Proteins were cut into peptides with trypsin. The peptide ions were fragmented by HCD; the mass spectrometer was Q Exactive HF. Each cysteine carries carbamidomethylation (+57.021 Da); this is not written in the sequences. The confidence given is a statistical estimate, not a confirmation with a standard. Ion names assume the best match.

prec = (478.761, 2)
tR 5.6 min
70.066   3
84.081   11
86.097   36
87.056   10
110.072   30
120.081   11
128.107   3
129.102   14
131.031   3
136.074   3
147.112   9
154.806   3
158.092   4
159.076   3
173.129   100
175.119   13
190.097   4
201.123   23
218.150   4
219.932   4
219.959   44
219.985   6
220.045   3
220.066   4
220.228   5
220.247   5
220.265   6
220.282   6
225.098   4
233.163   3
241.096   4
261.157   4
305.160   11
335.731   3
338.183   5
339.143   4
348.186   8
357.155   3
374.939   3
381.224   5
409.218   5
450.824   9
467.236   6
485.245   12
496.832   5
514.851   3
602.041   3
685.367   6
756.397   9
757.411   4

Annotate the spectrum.
147.112  y1 +K
261.157  y2 +N
348.186  y3 +S
485.245  y4 +H
685.367  y6 +SI
756.397  y7 +A
201.123  b2 +SL
129.102  y1-H2O
467.236  y4-H2O
173.129  a2
159.076  AS internal
225.098  HS internal
338.183  SIH internal
409.218  ASIH internal
84.081  imm(K-NH3)
86.097  imm(L/I)
87.056  imm(N)
110.072  imm(H)

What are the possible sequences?
SLASIHSNK
Conf.: near certain

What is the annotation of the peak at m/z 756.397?
m/z 756.397 corresponds to y7, i.e. the last 7 residues (ASIHSNK), charge 1+.

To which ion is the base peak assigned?
At m/z 173.129: a2, corresponding to the first 2 residues (SL), charge 1+, minus CO.